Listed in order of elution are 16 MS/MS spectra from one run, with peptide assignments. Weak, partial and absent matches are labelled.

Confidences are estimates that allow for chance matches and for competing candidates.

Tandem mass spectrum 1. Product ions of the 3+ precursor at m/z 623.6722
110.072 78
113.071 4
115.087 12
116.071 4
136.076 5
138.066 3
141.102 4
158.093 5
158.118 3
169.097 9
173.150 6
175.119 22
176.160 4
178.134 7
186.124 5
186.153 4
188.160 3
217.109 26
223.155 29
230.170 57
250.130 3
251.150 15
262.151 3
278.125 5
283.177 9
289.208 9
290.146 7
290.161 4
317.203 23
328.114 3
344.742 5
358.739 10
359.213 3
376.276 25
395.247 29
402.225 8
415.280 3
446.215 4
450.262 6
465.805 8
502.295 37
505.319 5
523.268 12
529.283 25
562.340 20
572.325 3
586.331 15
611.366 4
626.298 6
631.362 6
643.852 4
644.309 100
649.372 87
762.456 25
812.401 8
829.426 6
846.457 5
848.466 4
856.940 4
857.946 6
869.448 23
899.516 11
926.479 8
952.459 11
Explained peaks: imm H (110.072), internal-PA-CO (141.102), internal-PA (169.097), internal-HI-CO (223.155), whole tag (230.170), internal-HI (251.150), a1 (289.208), b1 (317.203), internal-PDD (328.114), y1 (376.276), y6++ (450.262), y2 (505.319), b3 (529.283), y3 (562.340), b4-H2O (626.298), y4-H2O (631.362), b4 (644.309), y4 (649.372), y5 (762.456), b6 (812.401), y6 (899.516)
Assignment: [TMT6plex]-SPDDPARHISGEK[TMT6plex] with an M+2 precursor, 0.90

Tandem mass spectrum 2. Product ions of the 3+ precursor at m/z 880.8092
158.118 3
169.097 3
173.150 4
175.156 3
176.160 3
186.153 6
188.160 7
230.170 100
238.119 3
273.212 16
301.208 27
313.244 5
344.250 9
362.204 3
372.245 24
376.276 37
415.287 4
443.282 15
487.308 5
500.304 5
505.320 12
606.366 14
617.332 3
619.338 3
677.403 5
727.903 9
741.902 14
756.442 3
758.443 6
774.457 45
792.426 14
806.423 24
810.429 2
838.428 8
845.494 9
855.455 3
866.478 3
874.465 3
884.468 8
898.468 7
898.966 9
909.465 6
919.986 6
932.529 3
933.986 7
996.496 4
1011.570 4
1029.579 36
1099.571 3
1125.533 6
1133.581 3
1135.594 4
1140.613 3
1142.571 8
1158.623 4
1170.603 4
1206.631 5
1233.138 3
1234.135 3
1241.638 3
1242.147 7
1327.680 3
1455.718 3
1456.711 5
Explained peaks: internal-AP (169.097), whole tag (230.170), a1 (273.212), b1 (301.208), a2 (344.250), b2 (372.245), y1 (376.276), a3 (415.287), b3 (443.282), y2-H2O (487.308), b4 (500.304), y2 (505.320), y3 (606.366), y4 (677.403), b12++ (741.902), y5-H2O (756.442), y10++ (758.443), y5 (774.457), b13++ (806.423), a8 (810.429), b8 (838.428), y6 (845.494), y12++ (866.478), b15++ (898.468), b15++ M+1 (898.966), b9 (909.465), y7 (932.529), b16++ (933.986), b10 (996.496), y8-H2O (1011.570), y8 (1029.579), y18++ (1099.571), b11 (1125.533), y9-H2O (1140.613), y9 (1158.623), y20++ (1170.603)
Assignment: [TMT6plex]-AAAGD[Dehydrated]GPSASEK[TMT6plex]EPSAPATEK[TMT6plex], 0.75 / [TMT6plex]-AAAGDGPS[Dehydrated]ASEK[TMT6plex]EPSAPATEK[TMT6plex], 0.10 / another sequence or form, 0.15

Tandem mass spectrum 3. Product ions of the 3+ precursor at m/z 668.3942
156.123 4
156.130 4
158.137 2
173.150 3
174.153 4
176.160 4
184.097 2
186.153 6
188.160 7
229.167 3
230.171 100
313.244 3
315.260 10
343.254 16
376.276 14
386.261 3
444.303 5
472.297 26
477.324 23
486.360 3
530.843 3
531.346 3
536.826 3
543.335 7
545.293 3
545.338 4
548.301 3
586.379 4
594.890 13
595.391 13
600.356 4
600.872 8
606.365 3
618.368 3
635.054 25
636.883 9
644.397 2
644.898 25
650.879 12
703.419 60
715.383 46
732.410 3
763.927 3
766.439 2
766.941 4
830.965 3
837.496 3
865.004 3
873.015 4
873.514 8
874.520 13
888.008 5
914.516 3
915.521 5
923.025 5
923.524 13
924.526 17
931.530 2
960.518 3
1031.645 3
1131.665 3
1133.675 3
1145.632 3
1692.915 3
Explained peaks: whole tag (230.171), a1 (315.260), b1 (343.254), y1 (376.276), a2 (444.303), b2 (472.297), y2 (477.324), b6++ (536.826), b3 (543.335), internal-K[TMT6plex]K[Succinyl] (586.379), b4 (600.356), y3 (606.365), y6++ (644.898), b7++ (650.879), y4 (703.419), b5 (715.383), b9++ (763.927), y9++ (766.439), y9++ M+1 (766.941), y10++ (830.965), y5 (931.530)
Assignment: [TMT6plex]-LEAGDK[TMT6plex]K[Succinyl]PETK[TMT6plex], 0.90

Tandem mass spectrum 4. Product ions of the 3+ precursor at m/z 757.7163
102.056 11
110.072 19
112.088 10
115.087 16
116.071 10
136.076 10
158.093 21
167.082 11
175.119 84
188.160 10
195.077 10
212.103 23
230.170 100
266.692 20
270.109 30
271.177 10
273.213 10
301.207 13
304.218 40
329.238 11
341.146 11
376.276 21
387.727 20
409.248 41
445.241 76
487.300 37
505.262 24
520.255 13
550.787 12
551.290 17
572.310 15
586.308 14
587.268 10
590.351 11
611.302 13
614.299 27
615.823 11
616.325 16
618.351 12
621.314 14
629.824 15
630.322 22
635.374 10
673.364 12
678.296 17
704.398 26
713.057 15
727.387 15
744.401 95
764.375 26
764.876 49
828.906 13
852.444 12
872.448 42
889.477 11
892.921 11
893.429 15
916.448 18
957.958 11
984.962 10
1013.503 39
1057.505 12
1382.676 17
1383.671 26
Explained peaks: imm E (102.056), imm R-NH3 (112.088), y1-NH3 (158.093), y1 (175.119), internal-PN (212.103), whole tag (230.170), internal-PGD (270.109), y2-NH3 (271.177), internal-PGDA (341.146), b4++ (387.727), b5++ (445.241), y4 (487.300), b2 (505.262), b7++ (550.787), b7++ M+1 (551.290), b8++ (586.308), a3 (590.351), b3 (618.351), b9-NH3++ (621.314), b9++ (629.824), b9++ M+1 (630.322), y6 (673.364), y7 (744.401), b12++ (764.375), b5-NH3 (872.448), b5 (889.477), b15++ (892.921), b15++ M+1 (893.429), y9 (916.448), y10 (1013.503), y14 (1382.676), y14 M+1 (1383.671)
Assignment: [TMT6plex]-GW[Dioxidation]LRDPNASPGDAGEQAIR, 0.90

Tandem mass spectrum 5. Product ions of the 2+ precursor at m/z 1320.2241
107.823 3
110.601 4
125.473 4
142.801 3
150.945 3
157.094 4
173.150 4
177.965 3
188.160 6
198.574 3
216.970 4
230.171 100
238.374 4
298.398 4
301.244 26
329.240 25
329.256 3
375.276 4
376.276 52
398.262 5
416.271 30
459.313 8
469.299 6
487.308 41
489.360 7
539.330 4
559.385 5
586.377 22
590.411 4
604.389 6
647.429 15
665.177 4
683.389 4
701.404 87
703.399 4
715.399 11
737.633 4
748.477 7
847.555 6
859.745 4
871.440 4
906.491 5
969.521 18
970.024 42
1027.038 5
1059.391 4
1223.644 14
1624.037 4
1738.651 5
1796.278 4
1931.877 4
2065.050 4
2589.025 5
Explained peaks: whole tag (230.171), a1 (301.244), b1 (329.240), y1 (376.276), b2-H2O (398.262), b2 (416.271), a3 (459.313), b3-H2O (469.299), b3 (487.308), y2 (489.360), b4 (586.377), y3 (590.411), y4 (647.429), b5-H2O (683.389), b5 (701.404), y5 (748.477), y15++ (969.521), y15++ M+1 (970.024), y16++ (1027.038), y9 (1223.644)
Assignment: [TMT6plex]-VSAVN[Deamidated]GAGK[TMT6plex]GDSC[Carbamidomethyl]EVTGTIK[TMT6plex] with an M+1 precursor, 0.90

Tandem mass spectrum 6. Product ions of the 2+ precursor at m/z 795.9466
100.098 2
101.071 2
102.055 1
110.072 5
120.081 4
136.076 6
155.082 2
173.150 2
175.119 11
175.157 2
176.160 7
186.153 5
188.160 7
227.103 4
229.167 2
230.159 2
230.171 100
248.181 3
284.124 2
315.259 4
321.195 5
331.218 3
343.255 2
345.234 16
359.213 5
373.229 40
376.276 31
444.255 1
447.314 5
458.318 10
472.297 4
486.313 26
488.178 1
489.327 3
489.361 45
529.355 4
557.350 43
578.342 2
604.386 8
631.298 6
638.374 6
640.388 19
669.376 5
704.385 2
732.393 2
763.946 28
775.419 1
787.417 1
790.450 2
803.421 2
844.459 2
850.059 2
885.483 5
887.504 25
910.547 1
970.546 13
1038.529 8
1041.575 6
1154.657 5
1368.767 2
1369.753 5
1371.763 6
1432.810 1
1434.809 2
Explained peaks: imm E (102.055), internal-PG (155.082), whole tag (230.171), internal-PGE (284.124), a1 (345.234), b1 (373.229), y1 (376.276), y6++ (444.255), a2 (458.318), b2 (486.313), y2 (489.361), a3 (529.355), b3 (557.350), y3 (604.386), b4-CH4SO (640.388), b4 (704.385), prec-CH4SO++ (763.946), y5 (790.450), y6 (887.504), y7-CH4SO (970.546), b8-CH4SO (1038.529), y8-CH4SO (1041.575), y9-CH4SO (1154.657)
Assignment: [TMT6plex]-E[Methyl]LAM[Oxidation]PGEDLK[TMT6plex], 0.90

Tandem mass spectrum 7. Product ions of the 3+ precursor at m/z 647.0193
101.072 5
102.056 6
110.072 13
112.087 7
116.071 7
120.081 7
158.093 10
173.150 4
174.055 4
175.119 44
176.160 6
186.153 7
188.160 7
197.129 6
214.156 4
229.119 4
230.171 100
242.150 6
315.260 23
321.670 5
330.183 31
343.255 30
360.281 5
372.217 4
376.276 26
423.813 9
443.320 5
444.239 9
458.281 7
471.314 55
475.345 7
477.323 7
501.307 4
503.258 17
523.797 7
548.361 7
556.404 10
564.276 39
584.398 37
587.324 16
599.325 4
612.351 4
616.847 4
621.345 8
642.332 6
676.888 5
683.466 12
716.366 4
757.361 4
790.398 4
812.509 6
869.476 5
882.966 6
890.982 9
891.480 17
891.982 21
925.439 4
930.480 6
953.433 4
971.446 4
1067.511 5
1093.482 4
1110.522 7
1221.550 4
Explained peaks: imm Q (101.072), imm E (102.056), imm R-NH3 (112.087), y1-NH3 (158.093), y1 (175.119), internal-QL-CO (214.156), internal-VE (229.119), whole tag (230.171), internal-QL (242.150), a1 (315.260), y5-NH3++ (321.670), y5++ (330.183), b1 (343.255), a2 (443.320), y7++ (444.239), b2 (471.314), y4 (503.258), a3 (556.404), y9++ (564.276), b3 (584.398), y5-NH3 (642.332), b4 (683.466), y6-NH3 (757.361), y13-NH3++ (790.398), b5 (812.509), b13++ (882.966), y9-NH3 (1110.522)
Assignment: [TMT6plex]-IQLVEE[Dehydrated]ELDRAQER, 0.45 / [TMT6plex]-IQLVEEE[Dehydrated]LDRAQER, 0.45 / another sequence or form, 0.10

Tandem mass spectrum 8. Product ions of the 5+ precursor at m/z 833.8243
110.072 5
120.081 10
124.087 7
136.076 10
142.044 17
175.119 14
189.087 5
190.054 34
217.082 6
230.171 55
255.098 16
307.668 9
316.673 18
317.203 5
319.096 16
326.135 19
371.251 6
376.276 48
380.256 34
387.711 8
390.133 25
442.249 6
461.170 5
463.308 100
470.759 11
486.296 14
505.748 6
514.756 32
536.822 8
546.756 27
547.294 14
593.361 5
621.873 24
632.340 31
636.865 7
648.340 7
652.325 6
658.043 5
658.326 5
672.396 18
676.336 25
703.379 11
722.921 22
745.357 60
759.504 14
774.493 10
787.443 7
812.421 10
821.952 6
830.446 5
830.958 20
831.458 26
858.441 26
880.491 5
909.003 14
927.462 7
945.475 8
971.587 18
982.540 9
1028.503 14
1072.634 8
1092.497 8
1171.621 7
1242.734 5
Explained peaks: imm H (110.072), imm F (120.081), imm Y (136.076), y1 (175.119), whole tag (230.171), y4++ (380.256), b2-CH4SO (442.249), y6++ (486.296), y7++ (536.822), y8++ (593.361), y9++ (621.873), y10++ (672.396), y11++ (722.921), y4 (759.504), y12++ (787.443), y13-H2O++ (821.952), y13++ (830.958), y13++ M+1 (831.458), y14++ (880.491), y15++ (909.003), y6 (971.587), y16++ (982.540), y7 (1072.634), y9 (1242.734)
Assignment: [TMT6plex]-M[Oxidation]EAAHSK[TMT6plex]STEEC[Carbamidomethyl]LSYFGVSETTGLTPDQVK[TMT6plex]R with an M+3 precursor, 0.55 / [TMT6plex]-MEAAH[Oxidation]SK[TMT6plex]STEEC[Carbamidomethyl]LSYFGVSETTGLTPDQVK[TMT6plex]R with an M+3 precursor, 0.35

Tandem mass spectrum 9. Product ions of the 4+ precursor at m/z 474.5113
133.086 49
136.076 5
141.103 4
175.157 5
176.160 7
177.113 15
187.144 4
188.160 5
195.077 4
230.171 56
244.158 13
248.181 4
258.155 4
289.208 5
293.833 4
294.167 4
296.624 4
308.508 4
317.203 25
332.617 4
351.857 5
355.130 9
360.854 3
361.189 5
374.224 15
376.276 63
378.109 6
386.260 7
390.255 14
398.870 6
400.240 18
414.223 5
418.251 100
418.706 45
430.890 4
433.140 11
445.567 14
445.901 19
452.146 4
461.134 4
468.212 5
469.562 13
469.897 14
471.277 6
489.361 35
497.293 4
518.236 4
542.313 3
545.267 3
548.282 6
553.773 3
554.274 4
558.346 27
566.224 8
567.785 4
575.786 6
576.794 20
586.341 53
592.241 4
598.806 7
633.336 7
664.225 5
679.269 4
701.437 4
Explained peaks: whole tag (230.171), a1 (289.208), b1 (317.203), y4-H2O++ (361.189), y1 (376.276), a2 (390.255), b2-H2O (400.240), b2 (418.251), y5-NH3++ (418.706), y2 (489.361), b3-H2O (497.293), y7++ (548.282), a4 (558.346), b4 (586.341), y8++ (598.806)
Assignment: [TMT6plex]-STPAITLENPDIK[TMT6plex] + a calcium ion in place of two protons (+37.947 Da) (site open), 0.90

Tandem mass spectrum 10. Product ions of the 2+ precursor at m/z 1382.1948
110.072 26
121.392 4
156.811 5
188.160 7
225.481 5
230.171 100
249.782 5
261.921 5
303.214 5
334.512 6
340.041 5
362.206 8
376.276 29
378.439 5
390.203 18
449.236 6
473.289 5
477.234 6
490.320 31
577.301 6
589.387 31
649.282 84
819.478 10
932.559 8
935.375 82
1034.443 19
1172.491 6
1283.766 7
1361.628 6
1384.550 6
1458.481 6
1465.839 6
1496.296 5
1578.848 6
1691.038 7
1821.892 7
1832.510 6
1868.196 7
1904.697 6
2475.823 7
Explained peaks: imm H (110.072), whole tag (230.171), a1 (362.206), y1 (376.276), b1 (390.203), a2 (449.236), y2-NH3 (473.289), b2 (477.234), y2 (490.320), y3 (589.387), b4 (649.282), y5 (819.478), y6 (932.559), b8 (935.375), b9 (1034.443)
Assignment: [TMT6plex]-C[Carbamidomethyl]SGN[Deamidated]GGGDVHQGFQSLLTEVNK[TMT6plex], 0.90

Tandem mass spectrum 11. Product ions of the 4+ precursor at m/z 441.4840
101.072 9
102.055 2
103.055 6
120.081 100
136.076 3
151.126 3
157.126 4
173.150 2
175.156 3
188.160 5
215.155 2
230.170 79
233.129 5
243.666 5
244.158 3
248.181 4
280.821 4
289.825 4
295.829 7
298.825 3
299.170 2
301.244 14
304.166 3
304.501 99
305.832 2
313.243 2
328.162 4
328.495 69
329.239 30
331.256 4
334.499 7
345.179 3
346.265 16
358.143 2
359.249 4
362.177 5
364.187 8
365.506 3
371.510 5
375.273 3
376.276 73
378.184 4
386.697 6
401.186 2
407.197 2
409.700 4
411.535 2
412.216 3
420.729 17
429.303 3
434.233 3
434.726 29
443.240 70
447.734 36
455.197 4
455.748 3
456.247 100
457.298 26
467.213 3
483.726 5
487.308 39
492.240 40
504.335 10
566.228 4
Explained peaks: imm Q (101.072), imm F (120.081), imm Y (136.076), whole tag (230.170), y2-NH3++ (244.158), a1 (301.244), b1 (329.239), y1-NH3 (359.249), y1 (376.276), y4-NH3++ (401.186), y4++ (409.700), a2 (429.303), b2 (457.298), y5++ (467.213), y2-NH3 (487.308), y2 (504.335)
Assignment: [TMT6plex]-VQPYLDEFQK[TMT6plex] with a calcium ion in place of two protons (+37.947 Da); the site is not settled, 0.90

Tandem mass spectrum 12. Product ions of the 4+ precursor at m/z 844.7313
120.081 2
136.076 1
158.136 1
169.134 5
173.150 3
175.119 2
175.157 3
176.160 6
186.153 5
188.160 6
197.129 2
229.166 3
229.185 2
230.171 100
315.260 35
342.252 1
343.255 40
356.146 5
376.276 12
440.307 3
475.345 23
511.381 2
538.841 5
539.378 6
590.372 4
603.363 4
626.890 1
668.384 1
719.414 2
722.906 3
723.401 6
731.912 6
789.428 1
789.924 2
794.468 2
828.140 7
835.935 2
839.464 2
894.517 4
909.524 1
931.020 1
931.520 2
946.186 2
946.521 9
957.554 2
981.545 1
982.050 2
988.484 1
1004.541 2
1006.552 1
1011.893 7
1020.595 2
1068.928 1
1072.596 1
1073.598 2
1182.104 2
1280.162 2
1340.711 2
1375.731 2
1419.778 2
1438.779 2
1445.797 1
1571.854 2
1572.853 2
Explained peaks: imm Y (136.076), internal-PV-CO (169.134), internal-PV (197.129), whole tag (230.171), a1 (315.260), b1 (343.255), internal-PE[Methyl]D (356.146), y1 (376.276), b2 (440.307), y2 (475.345), a3 (511.381), y5++ (538.841), b3 (539.378), y3 (590.372), y6++ (603.363), y4 (719.414), y8-H2O++ (722.906), y8-NH3++ (723.401), y8++ (731.912), y9++ (789.428), y9++ M+1 (789.924), y15+++ (828.140), b6 (894.517), internal-PVPE[Methyl]DK[TMT6plex] (909.524), y12++ (931.020), y12++ M+1 (931.520), y18+++ (946.521), b13++ (957.554), y13++ (981.545), y13++ M+1 (982.050), y20+++ (1011.893), y8-NH3 (1445.797)
Assignment: [TMT6plex]-IPVPE[Methyl]DK[TMT6plex]YTALVDQEEK[TMT6plex]EDVK[TMT6plex], 0.70 / [TMT6plex]-IPVPED[Methyl]K[TMT6plex]YTALVDQEEK[TMT6plex]EDVK[TMT6plex], 0.20

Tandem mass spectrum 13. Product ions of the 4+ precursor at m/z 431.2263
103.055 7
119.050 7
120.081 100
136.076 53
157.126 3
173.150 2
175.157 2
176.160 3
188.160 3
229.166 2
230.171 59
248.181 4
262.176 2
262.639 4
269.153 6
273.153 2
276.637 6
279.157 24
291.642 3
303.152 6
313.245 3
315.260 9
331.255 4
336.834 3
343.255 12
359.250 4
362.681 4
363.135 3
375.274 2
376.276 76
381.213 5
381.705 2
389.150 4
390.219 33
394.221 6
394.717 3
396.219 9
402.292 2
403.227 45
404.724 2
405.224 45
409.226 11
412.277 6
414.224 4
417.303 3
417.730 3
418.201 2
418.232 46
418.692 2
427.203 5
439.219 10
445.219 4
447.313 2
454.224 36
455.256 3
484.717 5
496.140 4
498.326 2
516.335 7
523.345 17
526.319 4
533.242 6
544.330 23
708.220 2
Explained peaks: imm F (120.081), imm Y (136.076), whole tag (230.171), y2++ (262.176), a1 (315.260), b1 (343.255), y1-NH3 (359.250), y1 (376.276), a2 (402.292), b2-H2O (412.277), y4-H2O++ (418.201), y4-NH3++ (418.692), y4++ (427.203), y5++ (484.717), a3 (516.335), y2 (523.345), b3-H2O (526.319), y6++ (533.242), b3 (544.330)
Assignment: [TMT6plex]-ISNIPDEYFK[TMT6plex] with a calcium ion in place of two protons (+37.947 Da) (unlocalised), 0.90

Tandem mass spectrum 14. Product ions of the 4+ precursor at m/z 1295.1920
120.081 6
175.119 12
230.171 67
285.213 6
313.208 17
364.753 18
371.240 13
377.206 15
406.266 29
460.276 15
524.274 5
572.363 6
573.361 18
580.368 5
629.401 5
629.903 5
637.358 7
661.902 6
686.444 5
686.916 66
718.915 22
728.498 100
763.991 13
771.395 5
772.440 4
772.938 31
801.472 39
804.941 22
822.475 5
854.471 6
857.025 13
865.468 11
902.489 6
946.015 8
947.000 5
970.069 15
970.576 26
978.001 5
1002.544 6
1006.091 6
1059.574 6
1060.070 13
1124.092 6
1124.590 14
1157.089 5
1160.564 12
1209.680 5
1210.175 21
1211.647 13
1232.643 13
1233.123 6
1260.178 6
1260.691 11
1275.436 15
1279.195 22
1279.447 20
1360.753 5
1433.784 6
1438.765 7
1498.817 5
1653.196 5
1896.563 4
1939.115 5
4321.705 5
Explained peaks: imm F (120.081), y1 (175.119), whole tag (230.171), y4++ (364.753), y3 (371.240), b1 (377.206), b2-CH4SO (460.276), b2 (524.274), internal-DK[TMT6plex]V (572.363), b3-CH4SO (573.361), b3 (637.358), b4-CH4SO (686.444), b8++ (718.915), y4 (728.498), y9++ (763.991), b5-CH4SO (801.472), b10++ (804.941), b11++ (854.471), y11++ (857.025), b5 (865.468), y13++ (970.069), y13++ M+1 (970.576), b13++ (978.001), y18++ (1209.680), y18++ M+1 (1210.175), y22++ (1433.784), y13 (1939.115)
Assignment: [TMT6plex]-M[Oxidation]FIIDK[TMT6plex]VDGDVC[Carbamidomethyl]SLNEFSITGSTYAPEGEVLK[TMT6plex]NDK[TMT6plex]PVR with an M+1 precursor, 0.85 / another sequence or form, 0.15

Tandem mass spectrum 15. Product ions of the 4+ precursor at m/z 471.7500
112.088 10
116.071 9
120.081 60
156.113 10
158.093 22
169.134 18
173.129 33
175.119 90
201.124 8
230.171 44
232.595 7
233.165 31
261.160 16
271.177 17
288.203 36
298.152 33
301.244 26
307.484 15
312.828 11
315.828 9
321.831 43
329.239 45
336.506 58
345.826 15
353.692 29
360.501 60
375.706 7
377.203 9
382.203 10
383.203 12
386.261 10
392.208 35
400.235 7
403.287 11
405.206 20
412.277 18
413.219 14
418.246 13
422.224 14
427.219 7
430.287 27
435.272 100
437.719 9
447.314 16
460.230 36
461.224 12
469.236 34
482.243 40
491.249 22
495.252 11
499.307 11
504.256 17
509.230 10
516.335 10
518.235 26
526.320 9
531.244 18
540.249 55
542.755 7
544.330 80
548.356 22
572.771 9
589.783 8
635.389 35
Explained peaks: imm R-NH3 (112.088), imm F (120.081), y1-NH3 (158.093), y1 (175.119), whole tag (230.171), y2-NH3 (271.177), y2 (288.203), a1 (301.244), b1 (329.239), b2-H2O (412.277), y3-NH3 (418.246), b2 (430.287), y3 (435.272), a3 (516.335), b3-H2O (526.320), b3 (544.330), y4 (548.356), y10++ (572.771), y5 (635.389)
Assignment: [TMT6plex]-VTNPVGEDVASIFLR + a calcium ion in place of two protons (+37.947 Da) (site open), 0.90

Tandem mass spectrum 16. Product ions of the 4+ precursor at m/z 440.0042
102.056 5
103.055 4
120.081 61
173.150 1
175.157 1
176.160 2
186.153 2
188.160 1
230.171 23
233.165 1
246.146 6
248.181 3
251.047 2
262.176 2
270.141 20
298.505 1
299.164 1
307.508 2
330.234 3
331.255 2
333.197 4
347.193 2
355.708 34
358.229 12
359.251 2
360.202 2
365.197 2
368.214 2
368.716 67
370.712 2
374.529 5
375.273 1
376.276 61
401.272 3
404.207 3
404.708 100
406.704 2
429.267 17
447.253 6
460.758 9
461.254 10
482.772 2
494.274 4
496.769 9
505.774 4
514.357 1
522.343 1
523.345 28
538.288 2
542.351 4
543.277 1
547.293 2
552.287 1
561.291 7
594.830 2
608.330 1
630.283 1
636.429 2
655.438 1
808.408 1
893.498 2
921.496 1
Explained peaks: imm E (102.056), imm F (120.081), whole tag (230.171), y2++ (262.176), a1 (330.234), b1 (358.229), y1-NH3 (359.251), y1 (376.276), a2 (401.272), b2 (429.267), a3 (514.357), y2 (523.345), b3 (542.351), y7-NH3++ (543.277), y8++ (608.330), y3 (636.429), b4 (655.438), b5 (808.408), a6 (893.498), b6 (921.496)
Assignment: [TMT6plex]-QALLDIAELFK[TMT6plex] with a calcium ion in place of two protons (+37.947 Da); the site is not settled, 0.90

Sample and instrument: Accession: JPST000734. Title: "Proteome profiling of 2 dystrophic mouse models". The sample material stems from Mus musculus. Experimental condition: strain: C57BL/6 background; material: tibialis anterior muscle; health: mixed: healthy and Duchenne muscular dystrophy models; time: 80 weeks of age; multiplexed genotypes: wild type, mdx, mdx52 (3 mice each); fraction: IEF fraction 45. For digestion, trypsin was used. Instrument = Q Exactive; fragmentation = HCD.